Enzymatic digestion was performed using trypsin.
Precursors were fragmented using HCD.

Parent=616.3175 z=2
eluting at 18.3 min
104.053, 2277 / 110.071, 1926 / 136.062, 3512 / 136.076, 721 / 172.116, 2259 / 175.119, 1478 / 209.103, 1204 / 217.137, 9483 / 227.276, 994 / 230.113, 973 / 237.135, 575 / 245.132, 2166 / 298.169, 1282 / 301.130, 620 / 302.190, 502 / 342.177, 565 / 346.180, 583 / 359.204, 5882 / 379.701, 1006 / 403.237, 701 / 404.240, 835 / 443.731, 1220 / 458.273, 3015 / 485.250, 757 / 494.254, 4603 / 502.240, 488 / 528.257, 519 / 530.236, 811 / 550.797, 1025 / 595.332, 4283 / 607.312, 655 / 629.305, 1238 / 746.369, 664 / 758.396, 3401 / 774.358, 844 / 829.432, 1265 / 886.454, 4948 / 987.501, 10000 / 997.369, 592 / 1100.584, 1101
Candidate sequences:
- MLTGAYHVPSR	0.99
Modifications: none
Chemical formula: C54H86N16O15S
Theoretical neutral mass: 1230.6179 Da
Mass error: +2.0 ppm
Share of listed intensity explained: 83%
Cleavages seen: 9 of 10
Neutral mass: 1230.620 Da
Peak identities:
104.053, 2277 (imm M) / 110.071, 1926 (imm H) / 136.062, 3512 (?) / 136.076, 721 (imm Y) / 172.116, 2259 (?) / 175.119, 1478 (y1) / 209.103, 1204 (?) / 217.137, 9483 (a2) / 227.276, 994 (?) / 230.113, 973 (internal TGA) / 237.135, 575 (internal HV) / 245.132, 2166 (b2) / 298.169, 1282 (y5^2) / 301.130, 620 (internal YH) / 302.190, 502 (?) / 342.177, 565 (y3-17) / 346.180, 583 (b3) / 359.204, 5882 (y3) / 379.701, 1006 (y6^2) / 403.237, 701 (?) / 404.240, 835 (?) / 443.731, 1220 (y8^2) / 458.273, 3015 (y4) / 485.250, 757 (y9-18^2) / 494.254, 4603 (y9^2) / 502.240, 488 (?) / 528.257, 519 (?) / 530.236, 811 (?) / 550.797, 1025 (y10^2) / 595.332, 4283 (y5) / 607.312, 655 (precursor-18^2) / 629.305, 1238 (?) / 746.369, 664 (a7) / 758.396, 3401 (y6) / 774.358, 844 (b7) / 829.432, 1265 (y7) / 886.454, 4948 (y8) / 987.501, 10000 (y9) / 997.369, 592 (?) / 1100.584, 1101 (y10)